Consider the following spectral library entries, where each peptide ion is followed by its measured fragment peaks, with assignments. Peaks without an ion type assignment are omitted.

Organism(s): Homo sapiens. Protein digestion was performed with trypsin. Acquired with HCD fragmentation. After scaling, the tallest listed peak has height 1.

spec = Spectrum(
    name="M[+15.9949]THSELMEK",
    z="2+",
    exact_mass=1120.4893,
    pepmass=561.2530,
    MZ=np.array([84.045, 84.082, 86.097, 102.056, 104.054, 110.072, 129.103, 130.087, 147.113, 221.096, 249.092, 258.145, 276.156, 407.195, 428.205, 437.211, 529.253, 552.249, 602.225, 649.331, 651.313, 715.308, 736.354, 846.346, 873.414]),
    height=np.array([0.223, 0.956, 0.264, 0.201, 0.274, 0.882, 1.000, 0.526, 0.914, 0.127, 0.117, 0.428, 0.341, 0.103, 0.080, 0.594, 0.616, 0.456, 0.083, 0.071, 0.074, 0.334, 0.422, 0.130, 0.304]),
    ann=["imm E-H2O", "imm K-NH3", "imm L/I", "imm E", "imm M", "imm H", "y1-H2O", "y1-NH3", "y1", "a2", "b2", "y2-H2O", "y2", "y3", "y7-H2O++", "y7++", "prec-CH4SO++", "prec-H2O++", "b5", "y5", "b6-CH4SO", "b6", "y6", "b7", "y7"]
)
P(correct): 99%